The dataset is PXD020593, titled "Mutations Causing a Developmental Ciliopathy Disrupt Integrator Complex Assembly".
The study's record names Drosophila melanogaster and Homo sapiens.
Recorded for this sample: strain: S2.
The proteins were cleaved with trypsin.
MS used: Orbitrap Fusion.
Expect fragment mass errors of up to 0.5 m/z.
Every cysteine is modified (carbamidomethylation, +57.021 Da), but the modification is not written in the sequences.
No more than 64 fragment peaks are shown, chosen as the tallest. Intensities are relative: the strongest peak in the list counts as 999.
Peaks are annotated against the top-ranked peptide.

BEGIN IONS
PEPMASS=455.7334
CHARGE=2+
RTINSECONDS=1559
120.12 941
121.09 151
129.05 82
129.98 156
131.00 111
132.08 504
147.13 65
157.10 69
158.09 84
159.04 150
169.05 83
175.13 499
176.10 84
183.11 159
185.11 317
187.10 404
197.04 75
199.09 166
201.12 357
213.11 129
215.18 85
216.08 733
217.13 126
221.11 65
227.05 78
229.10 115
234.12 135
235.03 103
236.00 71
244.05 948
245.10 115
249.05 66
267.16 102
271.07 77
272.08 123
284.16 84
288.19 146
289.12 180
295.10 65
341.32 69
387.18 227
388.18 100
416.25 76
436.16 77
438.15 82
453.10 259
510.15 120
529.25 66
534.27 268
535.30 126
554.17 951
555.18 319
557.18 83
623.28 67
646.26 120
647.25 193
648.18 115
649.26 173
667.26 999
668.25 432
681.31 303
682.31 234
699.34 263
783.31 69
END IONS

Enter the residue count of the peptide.
7 residues long.

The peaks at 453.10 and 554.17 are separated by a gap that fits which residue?
A residue mass of 101.05, that of threonine (T), matches the observed gap of 101.07.

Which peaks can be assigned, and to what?
667.26 is y5; 554.17 is y4; 244.05 is b2; 120.12 is immonium F; 216.08 is a2; 175.13 is y1; 668.25 is y5 M+1; 555.18 is y4 M+1; 453.10 is y3; 649.26 is y5-H2O; 159.04 is immonium W; 436.16 is y3-NH3; 157.10 is y1-H2O

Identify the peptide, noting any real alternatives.
1. GWITFMR: highly likely

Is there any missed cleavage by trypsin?
None present.